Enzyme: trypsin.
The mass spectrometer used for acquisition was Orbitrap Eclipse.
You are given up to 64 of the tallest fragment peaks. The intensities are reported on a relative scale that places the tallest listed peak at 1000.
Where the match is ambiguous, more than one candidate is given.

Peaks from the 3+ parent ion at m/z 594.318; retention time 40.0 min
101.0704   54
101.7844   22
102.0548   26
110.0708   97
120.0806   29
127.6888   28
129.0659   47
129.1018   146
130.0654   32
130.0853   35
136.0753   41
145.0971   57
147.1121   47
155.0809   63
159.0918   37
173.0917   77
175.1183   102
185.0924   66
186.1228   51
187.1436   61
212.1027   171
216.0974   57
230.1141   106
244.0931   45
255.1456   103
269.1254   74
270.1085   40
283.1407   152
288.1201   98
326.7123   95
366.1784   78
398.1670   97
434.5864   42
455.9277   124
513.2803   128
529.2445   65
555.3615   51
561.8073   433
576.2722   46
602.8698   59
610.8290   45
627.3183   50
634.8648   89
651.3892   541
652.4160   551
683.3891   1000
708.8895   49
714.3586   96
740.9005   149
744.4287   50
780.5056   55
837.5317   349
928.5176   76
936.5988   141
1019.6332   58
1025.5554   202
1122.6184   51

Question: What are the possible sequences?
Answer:
* GATADPGGAM(ox)VGKPPLVAR (confidence 99%)

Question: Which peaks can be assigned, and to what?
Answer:
ion	m/z
y14^2	683.3891
y6	652.4160
y14-CH4SO^2	651.3892
y8	837.5317
b3-H2O	212.1027
b4-H2O	283.1407
y15^2	740.9005
y9	936.5988
b3	230.1141
y1	175.1183
int TAD	288.1201
b5-H2O	398.1670
y6^2	326.7123
y13^2	634.8648
int AT	173.0917
int PGGAM(ox)V	529.2445
int PG	155.0809
y10-CH4SO	1019.6332
int AT-CO	145.0971
y7	780.5056
a2	101.0704
int GK	186.1228
y5	555.3615
b2	129.0659
int DPG	270.1085